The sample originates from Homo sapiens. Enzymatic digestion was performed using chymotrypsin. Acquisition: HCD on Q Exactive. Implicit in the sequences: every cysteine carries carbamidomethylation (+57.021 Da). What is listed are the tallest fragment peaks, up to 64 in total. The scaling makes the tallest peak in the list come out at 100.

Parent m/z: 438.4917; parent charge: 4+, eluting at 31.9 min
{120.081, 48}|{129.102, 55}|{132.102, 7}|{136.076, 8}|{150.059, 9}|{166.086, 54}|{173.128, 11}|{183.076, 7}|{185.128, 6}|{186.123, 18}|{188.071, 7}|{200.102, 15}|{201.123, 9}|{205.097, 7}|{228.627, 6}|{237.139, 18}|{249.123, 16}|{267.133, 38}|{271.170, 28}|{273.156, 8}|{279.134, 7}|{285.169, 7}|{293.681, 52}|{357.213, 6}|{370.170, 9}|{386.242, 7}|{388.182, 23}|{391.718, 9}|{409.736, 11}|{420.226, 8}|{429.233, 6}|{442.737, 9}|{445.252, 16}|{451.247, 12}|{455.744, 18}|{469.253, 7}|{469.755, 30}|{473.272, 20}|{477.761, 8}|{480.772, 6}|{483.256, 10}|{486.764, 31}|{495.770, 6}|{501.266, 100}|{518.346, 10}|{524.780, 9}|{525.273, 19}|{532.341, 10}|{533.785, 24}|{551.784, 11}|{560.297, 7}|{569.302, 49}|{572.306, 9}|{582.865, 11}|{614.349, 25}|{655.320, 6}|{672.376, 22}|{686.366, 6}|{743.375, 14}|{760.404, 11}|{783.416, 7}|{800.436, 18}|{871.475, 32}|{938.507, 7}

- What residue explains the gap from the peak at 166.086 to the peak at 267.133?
  The gap amounts to 101.047; the matching residue is threonine (T) at residue mass 101.048.

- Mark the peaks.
  120.081 -> immonium F; 166.086 -> y1; 185.128 -> int(IA); 186.123 -> int(GK); 200.102 -> int(AQ); 249.123 -> y2-H2O; 267.133 -> y2; 273.156 -> b3; 357.213 -> int(KDL); 370.170 -> b4-H2O; 388.182 -> b4; 469.755 -> y9²⁺; 473.272 -> a5; 483.256 -> b5-H2O; 501.266 -> b5; 524.780 -> y10-H2O²⁺; 525.273 -> y10-NH3²⁺; 533.785 -> y10²⁺; 560.297 -> y11-H2O²⁺; 569.302 -> y11²⁺; 614.349 -> b6; 938.507 -> y9

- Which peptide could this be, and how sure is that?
  SGKDLIAQARTGTGKTF (99%)

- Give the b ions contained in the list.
  b3, b4, b5 and b6.